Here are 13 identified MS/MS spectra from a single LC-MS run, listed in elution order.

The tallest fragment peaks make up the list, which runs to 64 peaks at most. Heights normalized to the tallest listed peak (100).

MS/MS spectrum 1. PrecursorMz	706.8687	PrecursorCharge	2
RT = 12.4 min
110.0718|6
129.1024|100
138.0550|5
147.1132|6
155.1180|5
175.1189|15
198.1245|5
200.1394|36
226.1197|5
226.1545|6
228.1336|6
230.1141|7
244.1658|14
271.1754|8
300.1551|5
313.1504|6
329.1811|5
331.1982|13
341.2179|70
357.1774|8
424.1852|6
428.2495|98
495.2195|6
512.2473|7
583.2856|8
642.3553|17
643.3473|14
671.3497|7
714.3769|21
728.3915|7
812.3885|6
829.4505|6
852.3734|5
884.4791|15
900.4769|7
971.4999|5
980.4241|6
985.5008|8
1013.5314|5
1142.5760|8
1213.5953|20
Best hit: AKAEEGLASQPPSK - high
Annotation: y1-18 (129.1024), y1 (147.1132), internal QP-28 (198.1245), b2 (200.1394), internal QP (226.1197), b3 (271.1754), internal EGL (300.1551), internal SQP (313.1504), internal KAE (329.1811), y3 (331.1982), y4 (428.2495), y6 (643.3473), y13^2+ (671.3497), y7 (714.3769), y9 (884.4791), b10 (985.5008), y10 (1013.5314), y11 (1142.5760), y12 (1213.5953)

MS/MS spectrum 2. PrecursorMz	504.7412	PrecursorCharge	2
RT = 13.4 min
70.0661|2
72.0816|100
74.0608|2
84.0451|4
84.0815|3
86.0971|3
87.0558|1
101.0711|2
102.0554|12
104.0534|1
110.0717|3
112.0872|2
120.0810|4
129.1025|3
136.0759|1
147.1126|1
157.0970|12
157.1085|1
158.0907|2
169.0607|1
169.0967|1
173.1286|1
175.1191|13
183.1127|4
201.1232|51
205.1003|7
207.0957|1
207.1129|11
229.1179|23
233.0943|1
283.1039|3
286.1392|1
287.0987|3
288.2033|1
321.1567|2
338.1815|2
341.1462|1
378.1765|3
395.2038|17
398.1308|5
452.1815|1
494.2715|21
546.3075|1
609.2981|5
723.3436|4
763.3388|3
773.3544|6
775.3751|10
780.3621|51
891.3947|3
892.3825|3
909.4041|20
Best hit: VEGNDVGYR - very high
Annotation: imm. V (72.0816), imm. E-18 (84.0451), imm. N (87.0558), imm. E (102.0554), imm. R-17 (112.0872), internal VG-28 (129.1025), imm. Y (136.0759), internal VG (157.0970), y1-18 (157.1085), y1-17 (158.0907), y1 (175.1191), a2 (201.1232), b2 (229.1179), b3 (286.1392), internal GND (287.0987), y2-17 (321.1567), y2 (338.1815), y3-17 (378.1765), y3 (395.2038), y4 (494.2715), y5 (609.2981), y6 (723.3436), y7-17 (763.3388), y7 (780.3621), y8-18 (891.3947), y8-17 (892.3825), y8 (909.4041)

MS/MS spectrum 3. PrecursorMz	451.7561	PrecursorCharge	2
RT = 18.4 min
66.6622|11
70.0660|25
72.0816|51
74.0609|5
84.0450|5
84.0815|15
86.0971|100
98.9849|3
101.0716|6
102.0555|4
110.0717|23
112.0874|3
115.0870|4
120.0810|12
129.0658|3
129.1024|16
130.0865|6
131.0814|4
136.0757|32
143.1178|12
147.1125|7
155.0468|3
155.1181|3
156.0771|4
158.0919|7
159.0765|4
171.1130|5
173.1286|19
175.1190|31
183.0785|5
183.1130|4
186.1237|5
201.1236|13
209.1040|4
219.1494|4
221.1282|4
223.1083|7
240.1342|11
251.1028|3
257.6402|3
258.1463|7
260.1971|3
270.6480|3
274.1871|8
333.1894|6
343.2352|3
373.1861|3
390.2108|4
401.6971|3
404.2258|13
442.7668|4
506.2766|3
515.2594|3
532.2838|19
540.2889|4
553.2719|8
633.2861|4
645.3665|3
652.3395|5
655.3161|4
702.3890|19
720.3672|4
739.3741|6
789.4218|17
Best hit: LSGLQASAR - very high
Annotation: imm. Q-17 (84.0450), imm. L/I (86.0971), imm. Q (101.0716), imm. R-17 (112.0874), internal AS-28 (131.0814), internal GL-28 (143.1178), y1-17 (158.0919), internal AS (159.0765), internal GL (171.1130), a2 (173.1286), y1 (175.1190), b2-18 (183.1130), b2 (201.1236), b3-18 (240.1342), y5-18^2+ (257.6402), b3 (258.1463), y3 (333.1894), y4 (404.2258), y5-17 (515.2594), y5 (532.2838), y6 (645.3665), y7 (702.3890), y8 (789.4218)

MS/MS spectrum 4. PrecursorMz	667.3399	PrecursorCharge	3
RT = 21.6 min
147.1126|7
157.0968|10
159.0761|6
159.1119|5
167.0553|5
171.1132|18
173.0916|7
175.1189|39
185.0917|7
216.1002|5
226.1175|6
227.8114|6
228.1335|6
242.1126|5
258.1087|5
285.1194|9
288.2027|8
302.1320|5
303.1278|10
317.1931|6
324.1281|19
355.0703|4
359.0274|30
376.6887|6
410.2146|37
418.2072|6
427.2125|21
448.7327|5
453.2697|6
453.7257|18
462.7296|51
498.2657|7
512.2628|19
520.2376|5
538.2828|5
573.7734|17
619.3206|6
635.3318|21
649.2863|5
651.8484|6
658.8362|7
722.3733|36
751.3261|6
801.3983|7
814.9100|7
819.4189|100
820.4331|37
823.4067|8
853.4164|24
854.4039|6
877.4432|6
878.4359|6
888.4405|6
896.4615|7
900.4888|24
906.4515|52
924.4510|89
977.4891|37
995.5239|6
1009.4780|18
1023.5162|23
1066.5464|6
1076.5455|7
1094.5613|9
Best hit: TPSRPEGGAAVASPSGSSGSLK - high
Annotation: y1 (147.1126), internal PS-28 (157.0968), internal AS (159.0761), a2 (171.1132), internal PS (185.0917), internal PSG (242.1126), y9^2+ (410.2146), b9-18^2+ (418.2072), b9^2+ (427.2125), y10^2+ (453.7257), b10^2+ (462.7296), b11^2+ (512.2628), y7 (635.3318), y8 (722.3733), y9-18 (801.3983), y9 (819.4189), b9 (853.4164), y10-18 (888.4405), a10 (896.4615), y10 (906.4515), b10 (924.4510), y11 (977.4891), a11 (995.5239), b11 (1023.5162), y12 (1076.5455), b12 (1094.5613)

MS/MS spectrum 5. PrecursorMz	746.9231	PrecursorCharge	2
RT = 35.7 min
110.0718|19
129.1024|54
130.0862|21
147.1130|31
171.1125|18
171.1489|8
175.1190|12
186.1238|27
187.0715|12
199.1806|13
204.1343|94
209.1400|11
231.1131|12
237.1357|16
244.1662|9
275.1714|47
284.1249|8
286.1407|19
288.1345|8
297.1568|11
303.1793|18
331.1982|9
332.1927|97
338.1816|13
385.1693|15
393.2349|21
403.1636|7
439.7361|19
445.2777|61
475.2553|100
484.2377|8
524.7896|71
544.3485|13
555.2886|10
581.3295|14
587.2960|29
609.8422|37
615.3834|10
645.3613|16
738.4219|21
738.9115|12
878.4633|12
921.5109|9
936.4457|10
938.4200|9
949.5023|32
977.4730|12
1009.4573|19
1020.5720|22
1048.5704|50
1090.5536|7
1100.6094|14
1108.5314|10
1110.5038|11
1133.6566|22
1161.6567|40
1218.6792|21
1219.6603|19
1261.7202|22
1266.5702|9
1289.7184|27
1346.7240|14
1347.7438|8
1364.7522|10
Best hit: HVRPGMTVAVLGAGK - very high
Annotation: imm. H (110.0718), y1-18 (129.1024), y1-17 (130.0862), y1 (147.1130), internal VA (171.1125), y2-18 (186.1238), y2 (204.1343), a2 (209.1400), b2 (237.1357), y3 (275.1714), y4 (332.1927), b3 (393.2349), b8^2+ (439.7361), y5 (445.2777), b9^2+ (475.2553), b10^2+ (524.7896), y6 (544.3485), b11^2+ (581.3295), b12^2+ (609.8422), y7 (615.3834), b13^2+ (645.3613), b8 (878.4633), a9 (921.5109), b9 (949.5023), a10 (1020.5720), b10 (1048.5704), y12 (1100.6094), a11 (1133.6566), b11 (1161.6567), b12 (1218.6792), a13 (1261.7202), b13 (1289.7184), b14 (1346.7240)

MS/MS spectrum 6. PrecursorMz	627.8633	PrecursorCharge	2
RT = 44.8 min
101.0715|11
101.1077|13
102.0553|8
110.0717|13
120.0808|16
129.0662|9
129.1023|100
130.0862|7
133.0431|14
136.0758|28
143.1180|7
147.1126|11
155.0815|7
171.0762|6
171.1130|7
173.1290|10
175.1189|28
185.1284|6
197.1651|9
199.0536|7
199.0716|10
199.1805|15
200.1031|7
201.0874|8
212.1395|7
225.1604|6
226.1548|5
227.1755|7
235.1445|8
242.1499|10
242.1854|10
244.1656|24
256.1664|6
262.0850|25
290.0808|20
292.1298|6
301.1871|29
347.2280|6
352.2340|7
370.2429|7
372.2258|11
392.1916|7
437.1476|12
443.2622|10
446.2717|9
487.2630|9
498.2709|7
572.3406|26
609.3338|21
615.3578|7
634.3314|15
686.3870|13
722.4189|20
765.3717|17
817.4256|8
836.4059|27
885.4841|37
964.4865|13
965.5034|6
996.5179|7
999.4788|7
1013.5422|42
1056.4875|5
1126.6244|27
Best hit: KLQYLYAVTR - very high
Annotation: imm. Q (101.0715), a1 (101.1077), imm. Y (136.0758), y1 (175.1189), b2-17 (225.1604), b2 (242.1854), b3-18 (352.2340), b3 (370.2429), y4 (446.2717), y8-18^2+ (498.2709), y5 (609.3338), y6 (722.4189), y7 (885.4841), y8-17 (996.5179), y8 (1013.5422), y9 (1126.6244)
Another precursor seems to contribute: AGAGYAMFSPQR, charge 2, m/z 628.30; its peaks: b2 (129.0662), b3 (200.1031), y4 (487.2630), y5 (634.3314), y6 (765.3717), y7 (836.4059), y9 (1056.4875)

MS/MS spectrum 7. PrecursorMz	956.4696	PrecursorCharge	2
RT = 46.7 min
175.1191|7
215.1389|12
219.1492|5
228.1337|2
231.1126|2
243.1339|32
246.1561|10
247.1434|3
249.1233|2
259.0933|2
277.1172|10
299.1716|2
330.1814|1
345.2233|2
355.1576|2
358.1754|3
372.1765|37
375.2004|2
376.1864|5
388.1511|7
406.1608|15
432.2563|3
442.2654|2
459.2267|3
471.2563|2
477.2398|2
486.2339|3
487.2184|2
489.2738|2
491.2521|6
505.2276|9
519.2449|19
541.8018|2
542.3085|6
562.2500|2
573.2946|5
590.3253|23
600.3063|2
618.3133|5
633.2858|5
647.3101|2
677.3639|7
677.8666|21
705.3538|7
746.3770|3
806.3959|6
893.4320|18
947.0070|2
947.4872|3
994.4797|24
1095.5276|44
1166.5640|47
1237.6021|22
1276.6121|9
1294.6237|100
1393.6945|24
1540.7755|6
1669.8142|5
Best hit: IEEFVGAATTSTDSASVAR - very high
Annotation: y1 (175.1191), a2 (215.1389), internal FV-28 (219.1492), internal VGA (228.1337), b2 (243.1339), y2 (246.1561), internal FV (247.1434), internal EF-28 (249.1233), internal EE (259.0933), internal EF (277.1172), internal VGAA (299.1716), y3 (345.2233), internal EFV-18 (358.1754), b3 (372.1765), internal FVGA (375.2004), internal EFV (376.1864), internal EEF-18 (388.1511), internal EEF (406.1608), y4 (432.2563), a4 (491.2521), internal EEFV (505.2276), b4 (519.2449), y6-17 (573.2946), y6 (590.3253), b5-18 (600.3063), b5 (618.3133), y7 (705.3538), b7 (746.3770), y8 (806.3959), y9 (893.4320), y10 (994.4797), y11 (1095.5276), y12 (1166.5640), y13 (1237.6021), y14-18 (1276.6121), y14 (1294.6237), y15 (1393.6945), y17 (1669.8142)

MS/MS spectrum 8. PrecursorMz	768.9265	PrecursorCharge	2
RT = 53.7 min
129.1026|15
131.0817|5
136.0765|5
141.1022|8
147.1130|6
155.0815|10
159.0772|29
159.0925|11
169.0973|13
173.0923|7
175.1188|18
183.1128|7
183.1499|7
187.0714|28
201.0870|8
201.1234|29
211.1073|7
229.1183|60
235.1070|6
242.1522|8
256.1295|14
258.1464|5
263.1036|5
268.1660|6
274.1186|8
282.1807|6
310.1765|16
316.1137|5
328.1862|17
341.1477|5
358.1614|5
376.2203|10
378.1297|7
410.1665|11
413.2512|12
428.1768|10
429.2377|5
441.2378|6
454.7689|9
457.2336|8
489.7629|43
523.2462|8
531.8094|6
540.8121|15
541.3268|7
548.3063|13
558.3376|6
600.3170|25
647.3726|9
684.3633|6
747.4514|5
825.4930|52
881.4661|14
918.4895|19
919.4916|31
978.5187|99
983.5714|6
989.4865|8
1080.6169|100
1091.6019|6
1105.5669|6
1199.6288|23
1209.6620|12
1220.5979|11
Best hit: EVVEPGTPGLAAVAAR - high
Annotation: y1 (175.1188), a2 (201.1234), b2-18 (211.1073), b2 (229.1183), internal GLA (242.1522), internal PGT (256.1295), internal PGL (268.1660), b3-18 (310.1765), b3 (328.1862), y9^2+ (413.2512), a4 (429.2377), y10-18^2+ (454.7689), b4 (457.2336), y12-18^2+ (531.8094), y12^2+ (540.8121), y6 (558.3376), y9 (825.4930), y11 (983.5714), y12 (1080.6169), y13 (1209.6620)

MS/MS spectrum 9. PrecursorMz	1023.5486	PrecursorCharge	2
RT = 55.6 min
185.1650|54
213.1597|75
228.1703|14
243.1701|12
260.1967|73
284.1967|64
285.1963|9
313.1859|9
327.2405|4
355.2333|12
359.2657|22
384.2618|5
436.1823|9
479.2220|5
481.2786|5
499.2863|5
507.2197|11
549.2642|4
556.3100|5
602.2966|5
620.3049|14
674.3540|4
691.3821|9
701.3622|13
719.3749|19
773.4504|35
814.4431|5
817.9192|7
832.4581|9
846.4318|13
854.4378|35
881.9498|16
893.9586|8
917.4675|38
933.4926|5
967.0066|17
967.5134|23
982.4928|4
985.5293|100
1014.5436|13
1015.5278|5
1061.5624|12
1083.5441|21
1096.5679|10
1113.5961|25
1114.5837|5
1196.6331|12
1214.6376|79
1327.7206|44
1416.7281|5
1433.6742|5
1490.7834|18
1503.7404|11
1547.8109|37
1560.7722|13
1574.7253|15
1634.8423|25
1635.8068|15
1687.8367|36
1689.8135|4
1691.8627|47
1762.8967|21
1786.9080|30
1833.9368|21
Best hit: LVAAGSGYITQPDREEVKL - very high
Annotation: a2 (185.1650), b2 (213.1597), internal VK (228.1703), y2-17 (243.1701), y2 (260.1967), b3 (284.1967), a4 (327.2405), b4 (355.2333), y3 (359.2657), b6-18 (481.2786), b6 (499.2863), b7 (556.3100), a8 (691.3821), b8-18 (701.3622), b8 (719.3749), y6 (773.4504), b9-18 (814.4431), y14^2+ (817.9192), b9 (832.4581), y15^2+ (846.4318), y16^2+ (881.9498), b17^2+ (893.9586), y17^2+ (917.4675), b10 (933.4926), y18^2+ (967.0066), y8-18 (967.5134), y8 (985.5293), precursor-18^2+ (1014.5436), b11 (1061.5624), y9-17 (1096.5679), y9 (1113.5961), y10-18 (1196.6331), y10 (1214.6376), y11 (1327.7206), y12 (1490.7834), y13 (1547.8109), y14 (1634.8423), b16 (1687.8367), y15 (1691.8627), y16 (1762.8967), b17 (1786.9080), y17 (1833.9368)

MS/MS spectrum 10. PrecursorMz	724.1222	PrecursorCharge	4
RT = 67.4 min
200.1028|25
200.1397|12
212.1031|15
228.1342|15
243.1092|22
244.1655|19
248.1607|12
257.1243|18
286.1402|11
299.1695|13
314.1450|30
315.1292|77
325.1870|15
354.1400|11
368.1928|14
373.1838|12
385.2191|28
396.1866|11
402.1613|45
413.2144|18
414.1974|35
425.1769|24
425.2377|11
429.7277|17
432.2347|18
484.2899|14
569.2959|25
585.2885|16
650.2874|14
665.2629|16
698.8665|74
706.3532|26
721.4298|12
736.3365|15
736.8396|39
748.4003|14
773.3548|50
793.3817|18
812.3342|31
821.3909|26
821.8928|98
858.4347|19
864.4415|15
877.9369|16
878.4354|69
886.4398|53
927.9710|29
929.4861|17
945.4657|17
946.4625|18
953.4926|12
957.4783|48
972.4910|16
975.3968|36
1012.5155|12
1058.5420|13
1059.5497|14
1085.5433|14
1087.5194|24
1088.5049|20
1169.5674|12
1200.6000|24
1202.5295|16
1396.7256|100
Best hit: VDRESWLAQGGQAVPVLDC[+57.0215]TQVVHTK - high
Annotation: internal QGG (243.1092), y2 (248.1607), internal AQG (257.1243), internal QAV (299.1695), internal AQGG (314.1450), y3-17 (368.1928), internal RES (373.1838), y3 (385.2191), internal PVLD (425.2377), y4 (484.2899), y12^2+ (698.8665), y13^2+ (748.4003), b6 (773.3548), b7 (886.4398), a8 (929.4861), b8 (957.4783), y8 (972.4910), b9 (1085.5433), y9 (1087.5194), y10 (1200.6000), y12 (1396.7256)
Another precursor seems to contribute: DAQVLGLSTDSEFVHHAWR, charge 3, m/z 723.36; its peaks: b3 (315.1292), b4 (414.1974), y3 (432.2347), y4 (569.2959), y5 (706.3532)

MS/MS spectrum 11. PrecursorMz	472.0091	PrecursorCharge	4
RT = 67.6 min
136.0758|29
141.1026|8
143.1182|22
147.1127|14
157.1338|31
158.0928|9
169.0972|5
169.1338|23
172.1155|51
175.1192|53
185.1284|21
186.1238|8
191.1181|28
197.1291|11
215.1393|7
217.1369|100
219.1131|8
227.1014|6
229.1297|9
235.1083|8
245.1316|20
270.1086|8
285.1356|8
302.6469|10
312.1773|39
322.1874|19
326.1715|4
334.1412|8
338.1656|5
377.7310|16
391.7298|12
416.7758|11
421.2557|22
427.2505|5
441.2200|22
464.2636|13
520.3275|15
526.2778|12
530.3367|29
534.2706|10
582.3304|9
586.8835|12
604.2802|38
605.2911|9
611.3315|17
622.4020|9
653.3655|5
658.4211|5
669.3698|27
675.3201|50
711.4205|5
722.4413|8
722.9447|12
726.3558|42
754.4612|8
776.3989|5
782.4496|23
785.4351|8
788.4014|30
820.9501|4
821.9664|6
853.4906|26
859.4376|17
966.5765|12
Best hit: MLAALREQLALAYEHR - very high
Annotation: imm. Y (136.0758), y1-17 (158.0928), y1 (175.1192), a2 (217.1369), b2 (245.1316), y4^2+ (302.6469), y2 (312.1773), y5^2+ (338.1656), y3 (441.2200), y4 (604.2802), y5 (675.3201), b7 (785.4351), y6 (788.4014), y14^2+ (820.9501), y7 (859.4376)
Another precursor seems to contribute: AFDFAFAR, charge 2, m/z 472.74; its peaks: b2 (219.1131), b3 (334.1412), y4 (464.2636), y5 (611.3315), y6 (726.3558)

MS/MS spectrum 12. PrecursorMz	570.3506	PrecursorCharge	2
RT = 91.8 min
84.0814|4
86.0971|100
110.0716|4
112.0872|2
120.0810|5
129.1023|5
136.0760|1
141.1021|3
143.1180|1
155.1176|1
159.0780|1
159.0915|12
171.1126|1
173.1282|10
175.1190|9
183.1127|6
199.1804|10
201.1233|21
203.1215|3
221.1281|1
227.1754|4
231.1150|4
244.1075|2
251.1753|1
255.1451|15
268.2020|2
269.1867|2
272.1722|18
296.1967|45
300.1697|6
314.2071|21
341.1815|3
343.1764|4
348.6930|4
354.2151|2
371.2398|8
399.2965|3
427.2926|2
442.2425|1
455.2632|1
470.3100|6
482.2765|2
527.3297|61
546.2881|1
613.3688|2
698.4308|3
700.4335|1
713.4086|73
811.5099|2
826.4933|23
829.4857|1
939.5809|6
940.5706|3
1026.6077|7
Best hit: LSLLWGVVPR - very high
Annotation: imm. L/I (86.0971), imm. R-17 (112.0872), imm. W (159.0915), a2 (173.1282), y1 (175.1190), b2-18 (183.1127), internal LL-28 (199.1804), b2 (201.1233), internal LL (227.1754), internal WG (244.1075), y2-17 (255.1451), y2 (272.1722), b3-18 (296.1967), internal LW (300.1697), b3 (314.2071), internal WGV (343.1764), y6-17^2+ (348.6930), y3-17 (354.2151), y3 (371.2398), a4 (399.2965), b4 (427.2926), internal WGVV (442.2425), y4 (470.3100), y5 (527.3297), b5 (613.3688), y6 (713.4086), y7 (826.4933), y8 (939.5809), y9 (1026.6077)

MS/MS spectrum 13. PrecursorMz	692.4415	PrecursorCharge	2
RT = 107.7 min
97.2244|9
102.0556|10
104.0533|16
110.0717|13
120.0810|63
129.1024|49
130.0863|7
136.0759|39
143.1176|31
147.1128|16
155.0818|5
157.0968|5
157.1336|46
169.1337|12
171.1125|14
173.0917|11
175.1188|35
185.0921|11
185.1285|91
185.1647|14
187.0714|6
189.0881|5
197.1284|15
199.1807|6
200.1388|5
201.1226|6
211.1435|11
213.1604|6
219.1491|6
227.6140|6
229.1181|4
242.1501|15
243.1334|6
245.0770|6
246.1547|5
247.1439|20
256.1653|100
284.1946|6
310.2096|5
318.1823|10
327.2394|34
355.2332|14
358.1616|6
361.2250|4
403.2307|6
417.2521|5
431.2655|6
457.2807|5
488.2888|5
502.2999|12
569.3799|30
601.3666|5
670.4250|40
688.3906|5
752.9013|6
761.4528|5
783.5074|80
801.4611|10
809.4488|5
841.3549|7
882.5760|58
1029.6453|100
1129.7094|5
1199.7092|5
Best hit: LAAVFVLTPLIAR - very high
Annotation: imm. F (120.0810), internal AV-28 (143.1176), a2 (157.1336), internal AV (171.1125), y1 (175.1188), b2 (185.1285), internal VL-28 (185.1647), internal PL (211.1435), internal VL (213.1604), internal VF-28 (219.1491), internal AAV (242.1501), y2 (246.1547), internal VF (247.1439), b3 (256.1653), internal AVF (318.1823), a4 (327.2394), b4 (355.2332), internal AVFV (417.2521), b5 (502.2999), y5 (569.3799), b6 (601.3666), y6 (670.4250), y7 (783.5074), y8 (882.5760), y9 (1029.6453)

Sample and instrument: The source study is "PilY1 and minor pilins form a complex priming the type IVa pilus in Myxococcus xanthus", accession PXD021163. Organism of origin: Myxococcus xanthus DK 1622. Sample conditions: strain: DK1622 derivative. The enzyme used for digestion was trypsin. Instrument | Q Exactive.